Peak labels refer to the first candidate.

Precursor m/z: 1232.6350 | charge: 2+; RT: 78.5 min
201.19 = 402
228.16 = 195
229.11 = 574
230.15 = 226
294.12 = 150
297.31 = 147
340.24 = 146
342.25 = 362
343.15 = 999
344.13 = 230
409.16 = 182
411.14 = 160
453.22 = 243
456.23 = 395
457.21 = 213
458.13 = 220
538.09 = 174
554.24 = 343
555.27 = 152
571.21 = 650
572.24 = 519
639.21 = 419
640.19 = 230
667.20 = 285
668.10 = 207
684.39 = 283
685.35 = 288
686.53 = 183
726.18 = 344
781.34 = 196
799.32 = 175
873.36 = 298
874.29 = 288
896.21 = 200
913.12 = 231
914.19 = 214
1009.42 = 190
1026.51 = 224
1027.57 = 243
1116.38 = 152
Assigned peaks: {"a(2)": 201.19, "b(2)": 229.11, "y(2)": 294.12, "b(3)": 342.25, "y(3)": 409.16, "b(4)": 456.23, "y(4)": 538.09, "b(5)-NH3": 554.24, "b(5)-NH3 isotope": 555.27, "b(5)": 571.21, "y(5)": 639.21, "y(5) isotope": 640.19, "b(6)-NH3": 667.20, "b(6)": 684.39, "y(6)": 726.18, "b(7)-NH3": 781.34, "y(7)": 873.36, "b(9)-NH3": 1009.42, "b(9)": 1026.51}
Best candidate: DILNDINDILPLEIFSTEDFK (prob. 99%)
Monoisotopic mass: 2463.2421 Da; Precursor error: +5.4 ppm; Share of listed intensity explained: 52%; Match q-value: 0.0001; Measured neutral mass: 2463.255 Da

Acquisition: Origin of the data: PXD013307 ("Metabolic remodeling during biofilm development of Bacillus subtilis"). The biological material was derived from Bacillus subtilis subsp. subtilis NCIB 3610 = ATCC 6051 = DSM 10. Enzyme: trypsin. Fragmentation | HCD. Expect fragment mass errors of up to 0.5 m/z.